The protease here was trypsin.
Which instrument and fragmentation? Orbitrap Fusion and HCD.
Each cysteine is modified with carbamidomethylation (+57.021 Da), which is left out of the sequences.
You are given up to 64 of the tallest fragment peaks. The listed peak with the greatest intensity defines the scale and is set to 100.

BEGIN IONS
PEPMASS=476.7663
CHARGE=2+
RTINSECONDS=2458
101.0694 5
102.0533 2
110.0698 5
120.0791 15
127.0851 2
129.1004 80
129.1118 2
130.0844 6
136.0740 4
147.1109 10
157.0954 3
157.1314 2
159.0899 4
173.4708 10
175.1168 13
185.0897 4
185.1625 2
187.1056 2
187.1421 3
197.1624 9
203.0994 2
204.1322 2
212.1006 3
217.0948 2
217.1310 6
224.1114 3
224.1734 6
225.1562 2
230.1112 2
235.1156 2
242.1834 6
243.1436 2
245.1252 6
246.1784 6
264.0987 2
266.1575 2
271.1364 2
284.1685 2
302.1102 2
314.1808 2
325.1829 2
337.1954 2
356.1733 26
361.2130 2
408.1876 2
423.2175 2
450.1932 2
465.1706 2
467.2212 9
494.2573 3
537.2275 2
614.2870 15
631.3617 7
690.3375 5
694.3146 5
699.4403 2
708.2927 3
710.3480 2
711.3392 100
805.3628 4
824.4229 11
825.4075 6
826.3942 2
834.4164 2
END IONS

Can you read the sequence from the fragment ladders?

Precursor m/z 476.7663, charge 2+, neutral mass 951.518 Da.

y series, C-terminal residue first, counted from water plus a proton (19.018):
y1 175.1168: +156.0990 = R
y3 467.2212: +292.1044 = a gap, perhaps E + Y
y4 614.2870: +147.0658 = F
y5 711.3392: +97.0522 = P
y6 824.4229: +113.0837 = L/I
Delta (MH+ - last y): 128.10 = K

That gives KLPF<292.1044>R; these steps do not settle the rest. Each L may be isoleucine.

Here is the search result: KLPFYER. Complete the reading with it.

YE accounts for the 292.1044 gap (calc. 292.106).
The peptide's calculated mass is 951.518 Da.

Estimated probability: 99%
Identified fragments: 711.3392 (y5) | 356.1733 (y5++) | 120.0791 (F immonium) | 614.2870 (y4) | 175.1168 (y1) | 824.4229 (y6) | 467.2212 (y3) | 217.1310 (internal PF-CO) | 242.1834 (b2) | 245.1252 (internal PF) | 224.1734 (b2-H2O) | 694.3146 (y5-NH3) | 136.0740 (Y immonium) | 225.1562 (b2-NH3) | 408.1876 (internal PFY) | 325.1829 (b5++) | 102.0533 (E immonium) | 450.1932 (y3-NH3) | 537.2275 (internal PFYE) | 129.1118 (R immonium)